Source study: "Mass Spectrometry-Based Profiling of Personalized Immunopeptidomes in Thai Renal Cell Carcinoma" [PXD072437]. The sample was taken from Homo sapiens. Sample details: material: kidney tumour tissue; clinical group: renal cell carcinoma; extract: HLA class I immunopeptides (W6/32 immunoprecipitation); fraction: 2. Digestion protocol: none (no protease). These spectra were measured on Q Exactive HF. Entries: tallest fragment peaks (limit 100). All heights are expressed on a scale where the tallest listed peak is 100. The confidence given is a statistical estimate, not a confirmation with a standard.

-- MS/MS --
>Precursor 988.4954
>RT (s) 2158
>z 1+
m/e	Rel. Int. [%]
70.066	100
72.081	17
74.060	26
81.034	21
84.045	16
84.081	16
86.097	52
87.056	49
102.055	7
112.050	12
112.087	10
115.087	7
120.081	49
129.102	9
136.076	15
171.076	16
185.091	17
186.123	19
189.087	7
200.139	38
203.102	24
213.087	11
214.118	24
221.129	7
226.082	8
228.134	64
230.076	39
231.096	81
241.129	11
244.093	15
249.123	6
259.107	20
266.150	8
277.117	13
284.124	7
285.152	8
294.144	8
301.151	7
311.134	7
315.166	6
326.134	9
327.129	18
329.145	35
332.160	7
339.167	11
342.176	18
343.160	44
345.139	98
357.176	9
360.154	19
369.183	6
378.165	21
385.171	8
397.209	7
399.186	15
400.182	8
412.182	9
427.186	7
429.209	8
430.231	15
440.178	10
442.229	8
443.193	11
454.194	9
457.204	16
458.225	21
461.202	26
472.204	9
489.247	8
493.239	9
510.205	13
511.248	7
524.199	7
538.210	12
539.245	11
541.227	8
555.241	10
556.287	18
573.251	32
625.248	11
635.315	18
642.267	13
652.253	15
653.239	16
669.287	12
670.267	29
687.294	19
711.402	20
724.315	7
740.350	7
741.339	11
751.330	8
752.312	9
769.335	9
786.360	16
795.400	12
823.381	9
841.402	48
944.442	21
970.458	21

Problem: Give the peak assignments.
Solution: 231.10 b(2) +TE | 345.14 b(3) +N | 458.23 b(4) +L | 573.25 b(5) +D | 687.29 b(6) +N | 786.36 b(7) +V | 555.24 b(5)-H2O | 669.29 b(6)-H2O | 670.27 b(6)-NH3 | 769.34 b(7)-NH3 | 74.06 a(1) | 203.10 a(2) | 430.23 a(4) | 329.15 internal DNV | 339.17 internal ENL-H2O | 343.16 internal NLD | 357.18 internal ENL | 400.18 internal DNVA | 442.23 internal LDNV | 457.20 internal NLDN | 472.20 internal ENLD | 72.08 imm(V) | 84.05 imm(E-H2O) | 86.10 imm(L/I) | 87.06 imm(N) | 102.06 imm(E)

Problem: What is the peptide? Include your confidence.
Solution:
1) TENLDNVAL 98%